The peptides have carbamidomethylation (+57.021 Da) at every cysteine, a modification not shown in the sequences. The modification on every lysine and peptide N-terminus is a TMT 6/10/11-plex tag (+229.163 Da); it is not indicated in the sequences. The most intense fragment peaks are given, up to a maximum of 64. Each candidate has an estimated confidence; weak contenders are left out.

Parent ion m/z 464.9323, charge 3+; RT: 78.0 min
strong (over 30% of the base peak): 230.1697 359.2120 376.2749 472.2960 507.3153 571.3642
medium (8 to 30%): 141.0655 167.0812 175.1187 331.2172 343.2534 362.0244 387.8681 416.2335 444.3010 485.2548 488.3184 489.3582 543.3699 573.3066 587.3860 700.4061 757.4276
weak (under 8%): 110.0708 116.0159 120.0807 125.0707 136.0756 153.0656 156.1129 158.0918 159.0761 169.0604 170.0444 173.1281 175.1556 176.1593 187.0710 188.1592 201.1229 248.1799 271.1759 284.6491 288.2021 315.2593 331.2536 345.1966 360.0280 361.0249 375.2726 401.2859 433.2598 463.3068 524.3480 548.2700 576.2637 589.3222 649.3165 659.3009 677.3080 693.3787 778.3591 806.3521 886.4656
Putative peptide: ELVEGEMK
Probability: 99%
Mods: only the fixed ones; Precursor error: +1.1 ppm; Matched intensity: 62%; Bonds covered: 7 of 7; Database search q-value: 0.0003; Protein's organism: Homo sapiens; Neutral mass: 1391.775 Da; Order not shown by the fragments: none
Fragment assignments: internal-EG-CO 159.0761, internal-EG-H2O 169.0604, internal-EG 187.0710, cleaved tag 230.1697, a1 331.2172, b1 359.2120, y1 376.2749, a2 444.3010, b2 472.2960, y2 507.3153, a3 543.3699, b3 571.3642, y4 693.3787, b4 700.4061, b5 757.4276, b6 886.4656

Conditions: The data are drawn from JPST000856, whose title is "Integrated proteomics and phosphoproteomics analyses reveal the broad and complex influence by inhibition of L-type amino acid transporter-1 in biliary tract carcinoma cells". organism=Homo sapiens. Conditions of this sample: strain: KKU-213; material: biliary tract cancer cells; extract: whole proteome. Proteolysis: trypsin. Analysis was carried out on Q Exactive.